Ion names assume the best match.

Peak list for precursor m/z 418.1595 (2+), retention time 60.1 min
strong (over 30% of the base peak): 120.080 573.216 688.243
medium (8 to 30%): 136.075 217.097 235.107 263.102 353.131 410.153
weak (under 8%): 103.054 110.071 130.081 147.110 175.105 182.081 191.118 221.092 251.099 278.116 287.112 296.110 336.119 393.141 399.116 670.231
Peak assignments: 120.080 [imm(F)]; 136.075 [imm(Y)]; 221.092 [internal YG]; 235.107 [a2+]; 263.102 [b2+]; 278.116 [internal YGG]; 287.112 [y5++]; 296.110 [y2+]; 336.119 [internal DYG]; 353.131 [y3+]; 393.141 [internal DYGG]; 410.153 [y4+]; 573.216 [y5+]; 670.231 [y6-H2O+]; 688.243 [y6+]
Top hit: FDYGGC[+45.9877]K
ID confidence: confident
Modified residues: methylthio (MMTS) blocking on C6; Formula: C36H50N8O11S2; Monoisotopic mass: 834.3040 Da; Error: +0.5 ppm; Bonds covered: 5 of 6; Source protein: BPTI/Kunitz inhibitor domain-containing protein (HPBE_LOCUS22501, A0A3P8DGB2); Position in protein: 53-59; Observed mass: 834.304 Da; Order not shown by the fragments: C6-K7

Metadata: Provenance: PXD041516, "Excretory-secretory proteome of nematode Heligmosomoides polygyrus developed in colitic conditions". Sampled organism(s): Heligmosomoides polygyrus bakeri. Protein digestion was performed with trypsin. The instrument was LTQ Orbitrap Elite.